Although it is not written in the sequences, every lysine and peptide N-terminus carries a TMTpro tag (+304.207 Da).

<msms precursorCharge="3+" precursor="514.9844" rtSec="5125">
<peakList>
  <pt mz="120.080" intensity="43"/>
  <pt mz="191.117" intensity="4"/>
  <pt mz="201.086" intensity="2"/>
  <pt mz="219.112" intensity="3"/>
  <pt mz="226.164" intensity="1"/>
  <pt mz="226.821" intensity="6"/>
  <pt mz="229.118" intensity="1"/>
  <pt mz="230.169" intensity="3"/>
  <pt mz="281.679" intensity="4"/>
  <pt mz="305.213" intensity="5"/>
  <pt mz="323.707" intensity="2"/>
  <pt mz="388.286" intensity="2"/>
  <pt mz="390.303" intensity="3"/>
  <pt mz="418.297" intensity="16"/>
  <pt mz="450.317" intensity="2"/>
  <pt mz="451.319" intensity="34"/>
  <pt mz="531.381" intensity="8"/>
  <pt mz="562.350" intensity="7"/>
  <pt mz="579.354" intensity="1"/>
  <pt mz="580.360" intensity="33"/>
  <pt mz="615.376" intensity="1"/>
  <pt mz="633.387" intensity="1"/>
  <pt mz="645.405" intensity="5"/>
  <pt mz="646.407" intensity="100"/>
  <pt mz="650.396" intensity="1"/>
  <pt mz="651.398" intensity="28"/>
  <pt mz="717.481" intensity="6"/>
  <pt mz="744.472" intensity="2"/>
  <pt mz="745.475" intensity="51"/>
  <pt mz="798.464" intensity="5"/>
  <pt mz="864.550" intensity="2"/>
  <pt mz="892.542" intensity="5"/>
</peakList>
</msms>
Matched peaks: 451.319 y1, 226.164 y1^2, 580.360 y2, 651.398 y3, 798.464 y4, 418.297 b1, 531.381 b2, 646.407 b3, 745.475 b4, 892.542 b5, 562.350 y2-H2O, 281.679 y2-H2O^2, 633.387 y3-H2O, 390.303 a1, 717.481 a4, 864.550 a5, 191.117 internal FA-CO, 201.086 internal AE, 219.112 internal FA, 229.118 internal ID, 120.080 imm. F, 305.213 intact tag
Sequence: LIDVFAEK (99%)
Modifications: only the fixed ones
Mass error: -0.0 ppm
Share of listed intensity explained: 94%
Source protein: Adenylosuccinate synthetase (purA, Q6MN06)
Observed mass: 1541.931 Da
Stretches of unproven order: none

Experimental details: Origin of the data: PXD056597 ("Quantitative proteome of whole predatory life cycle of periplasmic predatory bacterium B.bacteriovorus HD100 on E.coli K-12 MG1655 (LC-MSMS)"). The specimen is from Bdellovibrio bacteriovorus HD100. Sample details: strain: HD100 and K-12 MG1655; material: cell pellet; genotype: wild type; medium: Ca/HEPES buffer. Enzymatic digestion was performed using trypsin. Instrument for these spectra: Orbitrap Fusion Lumos.